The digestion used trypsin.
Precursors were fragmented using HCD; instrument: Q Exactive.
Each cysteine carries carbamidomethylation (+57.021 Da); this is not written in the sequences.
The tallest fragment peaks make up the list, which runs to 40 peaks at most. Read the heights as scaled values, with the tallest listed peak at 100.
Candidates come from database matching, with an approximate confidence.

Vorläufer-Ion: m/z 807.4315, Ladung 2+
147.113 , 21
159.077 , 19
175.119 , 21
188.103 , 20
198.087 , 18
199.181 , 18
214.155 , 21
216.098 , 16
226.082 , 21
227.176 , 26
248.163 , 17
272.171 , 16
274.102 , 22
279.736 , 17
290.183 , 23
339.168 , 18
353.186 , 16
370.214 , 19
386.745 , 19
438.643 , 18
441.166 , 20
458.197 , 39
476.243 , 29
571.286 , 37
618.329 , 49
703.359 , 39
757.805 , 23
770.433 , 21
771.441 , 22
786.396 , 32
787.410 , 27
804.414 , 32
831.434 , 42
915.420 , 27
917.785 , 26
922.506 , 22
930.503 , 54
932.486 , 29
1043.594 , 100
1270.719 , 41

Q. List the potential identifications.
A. NTQNILVQNLSGGQK (firm)

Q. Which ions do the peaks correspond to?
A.
mz,ion
147.113,y1
188.103,a2
198.087,b2-H2O
216.098,b2
458.197,b4
476.243,y5
571.286,b5
831.434,y8
930.503,y9
1043.594,y10
1270.719,y12

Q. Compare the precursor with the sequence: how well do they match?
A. The expected m/z is 807.4339, making the error -3.0 ppm.

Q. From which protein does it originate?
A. ABC-type organic anion transporter ABCA8A (Abca8a, Q8K442), residues 606 to 620.

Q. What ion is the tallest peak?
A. The ion y10 gives the peak at m/z 1043.594; it corresponds to the last 10 residues (LVQNLSGGQK), charge 1+.

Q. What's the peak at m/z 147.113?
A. That peak, m/z 147.113, is y1: the last residue (K), charge 1+.